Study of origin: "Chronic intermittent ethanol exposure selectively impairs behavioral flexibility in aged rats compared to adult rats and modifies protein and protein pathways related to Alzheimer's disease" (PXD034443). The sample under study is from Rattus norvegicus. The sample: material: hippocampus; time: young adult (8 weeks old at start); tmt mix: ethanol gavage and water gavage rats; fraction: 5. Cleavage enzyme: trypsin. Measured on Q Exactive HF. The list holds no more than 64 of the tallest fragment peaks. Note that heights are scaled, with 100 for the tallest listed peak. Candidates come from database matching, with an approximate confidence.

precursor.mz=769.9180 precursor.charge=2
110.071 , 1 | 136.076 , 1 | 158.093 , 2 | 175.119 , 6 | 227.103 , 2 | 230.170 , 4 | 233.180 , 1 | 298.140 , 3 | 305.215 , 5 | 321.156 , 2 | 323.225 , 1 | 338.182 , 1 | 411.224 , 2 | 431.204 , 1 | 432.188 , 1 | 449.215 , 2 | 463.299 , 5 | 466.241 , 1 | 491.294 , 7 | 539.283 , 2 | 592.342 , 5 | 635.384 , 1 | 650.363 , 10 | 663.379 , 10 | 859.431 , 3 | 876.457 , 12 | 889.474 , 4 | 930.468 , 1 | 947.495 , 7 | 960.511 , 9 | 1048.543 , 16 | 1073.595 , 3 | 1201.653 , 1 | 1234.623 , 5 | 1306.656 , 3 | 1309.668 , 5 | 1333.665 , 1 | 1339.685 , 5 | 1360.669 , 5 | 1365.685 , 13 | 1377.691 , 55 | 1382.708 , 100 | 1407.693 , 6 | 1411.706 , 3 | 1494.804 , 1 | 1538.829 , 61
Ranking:
1. [+304.2071]-WTAPEAIQYR, probability 0.99
Modifications: a TMTpro tag on the N-terminus | Calculated mass: 1537.8214 Da | Mass error: +0.1 ppm | Share of listed intensity explained: 46% | Measured neutral mass: 1537.821 Da | Residues whose order the peaks leave open: P4-E5
Peak identities:
imm Y 136.076
y1-NH3+ 158.093
y1+ 175.119
APE internal 298.140
tag ion 305.215
y2-NH3+ 321.156
y2+ 338.182
PEAI internal 411.224
y3-NH3+ 449.215
a1+ 463.299
y3+ 466.241
b1+ 491.294
PEAIQ internal 539.283
b2+ 592.342
a3+ 635.384
y5+ 650.363
b3+ 663.379
y7-NH3+ 859.431
y7+ 876.457
b5+ 889.474
y8-NH3+ 930.468
y8+ 947.495
b6+ 960.511
y9+ 1048.543
b7+ 1073.595
b8+ 1201.653
parent+ 1538.829